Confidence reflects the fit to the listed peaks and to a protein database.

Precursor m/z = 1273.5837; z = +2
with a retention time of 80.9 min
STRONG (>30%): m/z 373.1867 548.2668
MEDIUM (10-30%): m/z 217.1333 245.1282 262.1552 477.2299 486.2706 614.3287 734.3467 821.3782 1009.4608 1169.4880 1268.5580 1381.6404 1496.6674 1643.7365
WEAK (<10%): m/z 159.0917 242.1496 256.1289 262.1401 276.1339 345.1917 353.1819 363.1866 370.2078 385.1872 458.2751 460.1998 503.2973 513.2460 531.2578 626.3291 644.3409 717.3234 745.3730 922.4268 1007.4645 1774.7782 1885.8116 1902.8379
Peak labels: 262.1401 (y2 +DK), 363.1866 (y3 +T), 477.2299 (y4 +N), 548.2668 (y5 +A), 734.3467 (y6 +W), 821.3782 (y7 +S), 922.4268 (y8 +T), 1009.4608 (y9 +S), 1169.4880 (y10 +C(cam)), 1268.5580 (y11 +V), 1381.6404 (y12 +I), 1496.6674 (y13 +D), 1643.7365 (y14 +F), 1774.7782 (y15 +M), 1902.8379 (y16 +Q), 256.1289 (b3 +SAP), 531.2578 (b5 +FQ), 644.3409 (b6 +L), 460.1998 (y4-NH3), 717.3234 (y6-NH3), 1885.8116 (y16-NH3), 385.1872 (b4-H2O), 513.2460 (b5-H2O), 626.3291 (b6-H2O), 217.1333 (internal PF-CO), 242.1496 (internal QL), 245.1282 (internal PF), 276.1339 (internal FQ), 370.2078 (internal QLQ), 373.1867 (internal PFQ), 486.2706 (internal PFQL), 614.3287 (internal PFQLQ), 745.3730 (internal PFQLQM), 159.0917 (imm(W))
Match: SAPFQLQMFDIVC(cam)STSWANTDK - 99%
Elemental formula: C112H168N28O36S2 | Monoisotopic mass: 2545.1617 Da | Precursor mass error: -3.5 ppm | From protein: Collagen alpha-1(XIV) chain (COL14A1, Q05707) | Organism: Homo sapiens | Measured neutral mass: 2545.153 Da | Residues the ladder does not order: S1-P3, F4-Q5, D21-K22

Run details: Sampled organism(s): Homo sapiens. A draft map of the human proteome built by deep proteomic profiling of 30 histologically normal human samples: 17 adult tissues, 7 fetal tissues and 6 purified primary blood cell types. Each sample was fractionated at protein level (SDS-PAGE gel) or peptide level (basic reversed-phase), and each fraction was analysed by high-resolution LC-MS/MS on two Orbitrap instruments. Frag. method: HCD.